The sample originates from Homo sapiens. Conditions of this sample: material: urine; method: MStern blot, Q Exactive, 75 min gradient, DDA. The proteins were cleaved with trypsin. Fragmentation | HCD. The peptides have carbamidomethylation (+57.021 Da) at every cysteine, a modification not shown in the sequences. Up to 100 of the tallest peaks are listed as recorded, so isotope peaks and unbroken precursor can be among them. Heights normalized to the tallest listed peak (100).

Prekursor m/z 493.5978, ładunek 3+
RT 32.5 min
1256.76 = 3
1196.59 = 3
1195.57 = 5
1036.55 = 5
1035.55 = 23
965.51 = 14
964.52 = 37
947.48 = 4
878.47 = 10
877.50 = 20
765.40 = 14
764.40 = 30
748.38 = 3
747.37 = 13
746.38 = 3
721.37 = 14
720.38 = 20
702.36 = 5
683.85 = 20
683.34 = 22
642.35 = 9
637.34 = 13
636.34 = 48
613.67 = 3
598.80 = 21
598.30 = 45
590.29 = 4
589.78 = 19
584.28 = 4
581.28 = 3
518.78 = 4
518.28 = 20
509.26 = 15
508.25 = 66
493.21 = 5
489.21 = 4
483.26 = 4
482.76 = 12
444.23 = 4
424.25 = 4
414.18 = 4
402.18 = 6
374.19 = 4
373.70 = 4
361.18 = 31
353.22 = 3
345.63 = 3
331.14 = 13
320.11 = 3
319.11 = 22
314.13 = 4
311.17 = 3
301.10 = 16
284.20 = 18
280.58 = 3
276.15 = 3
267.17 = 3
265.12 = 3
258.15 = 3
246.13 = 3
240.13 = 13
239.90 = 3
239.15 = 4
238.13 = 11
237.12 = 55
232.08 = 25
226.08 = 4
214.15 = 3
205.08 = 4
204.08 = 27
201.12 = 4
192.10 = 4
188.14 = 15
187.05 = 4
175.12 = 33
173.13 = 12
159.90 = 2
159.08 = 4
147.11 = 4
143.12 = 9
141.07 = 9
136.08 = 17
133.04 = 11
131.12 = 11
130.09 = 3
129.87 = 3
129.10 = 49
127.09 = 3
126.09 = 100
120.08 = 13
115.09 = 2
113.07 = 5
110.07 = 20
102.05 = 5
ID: [Acetyl]-LKCASLQKFGER - 85% / LK[Acetyl]CASLQKFGER - 15%
The doubt is over which residue is modified.
Chemical formula: C64H107N19O19S
Theoretical neutral mass: 1477.7711 Da
Bond coverage: 9 of 11
Source protein: Albumin (ALB, P02768)
Precursor neutral mass: 1477.772 Da
What each peak is, taking the likeliest candidate: 508.25 [y4] | 636.34 [y5] | 598.30 [y10++] | 964.52 [y8] | 175.12 [y1] | 361.18 [y3] | 764.40 [y6] | 204.08 [CA-CO internal] | 232.08 [CA internal] | 1035.55 [y9] | 319.11 [CAS internal] | 598.80 [y10++ M+1] | 877.50 [y7] | 518.28 [y9++] | 589.78 [y10-NH3++] | 284.20 [b2] | 301.10 [CAS-H2O internal] | 765.40 [y6 M+1] | 637.34 [y5 M+1] | 120.08 [imm. F] | 747.37 [y6-NH3] | 173.13 [SL-CO internal] | 482.76 [y8++] | 133.04 [imm. C(cam)] | 141.07 [AS-H2O internal] | 102.05 [imm. E] | 1036.55 [y9 M+1] | 201.12 [SL internal] | 483.26 [y8++ M+1] | 373.70 [y6-H2O++] | 584.28 [b5-H2O] | 374.19 [y6-NH3++] | 159.08 [AS internal] | 590.29 [y10-NH3++ M+1] | 444.23 [b3] | 746.38 [y6-H2O] | 267.17 [b2-NH3] | 320.11 [CAS internal M+1]